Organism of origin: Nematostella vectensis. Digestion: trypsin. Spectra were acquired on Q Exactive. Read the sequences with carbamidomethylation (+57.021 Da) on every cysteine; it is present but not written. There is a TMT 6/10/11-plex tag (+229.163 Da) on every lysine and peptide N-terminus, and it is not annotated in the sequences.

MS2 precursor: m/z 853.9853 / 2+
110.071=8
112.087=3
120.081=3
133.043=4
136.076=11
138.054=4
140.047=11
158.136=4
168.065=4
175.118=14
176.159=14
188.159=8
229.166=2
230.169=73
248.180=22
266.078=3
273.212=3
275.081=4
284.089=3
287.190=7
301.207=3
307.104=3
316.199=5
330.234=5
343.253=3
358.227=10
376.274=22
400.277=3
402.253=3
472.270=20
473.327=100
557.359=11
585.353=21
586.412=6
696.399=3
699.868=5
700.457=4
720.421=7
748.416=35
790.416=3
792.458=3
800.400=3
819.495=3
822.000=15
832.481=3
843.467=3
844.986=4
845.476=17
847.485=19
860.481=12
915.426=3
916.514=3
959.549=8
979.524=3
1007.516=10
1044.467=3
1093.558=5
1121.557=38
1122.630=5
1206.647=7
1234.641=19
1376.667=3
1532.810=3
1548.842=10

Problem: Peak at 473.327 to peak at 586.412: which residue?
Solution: The match is leucine or isoleucine (L/I): gap 113.085, residue mass 113.084.

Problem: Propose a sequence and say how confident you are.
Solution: GANLYVCNIPK
Posterior probability: 0.99

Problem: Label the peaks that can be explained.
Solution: 376.274 y1; 473.327 y2; 586.412 y3; 700.457 y4; 860.481 y5; 959.549 y6; 287.190 b1; 358.227 b2; 472.270 b3; 585.353 b4; 748.416 b5; 847.485 b6; 1007.516 b7; 1121.557 b8; 1234.641 b9; 330.234 a2; 557.359 a4; 720.421 a5; 819.495 a6; 979.524 a7; 1093.558 a8; 1206.647 a9; 844.986 precursor-H2O(2+); 845.476 precursor-NH3(2+); 275.081 internal-CN; 133.043 immonium C(cam); 136.076 immonium Y; 230.169 tag ion

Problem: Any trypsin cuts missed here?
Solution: Count: 0.

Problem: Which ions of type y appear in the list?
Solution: y1, y2, y3, y4, y5 and y6.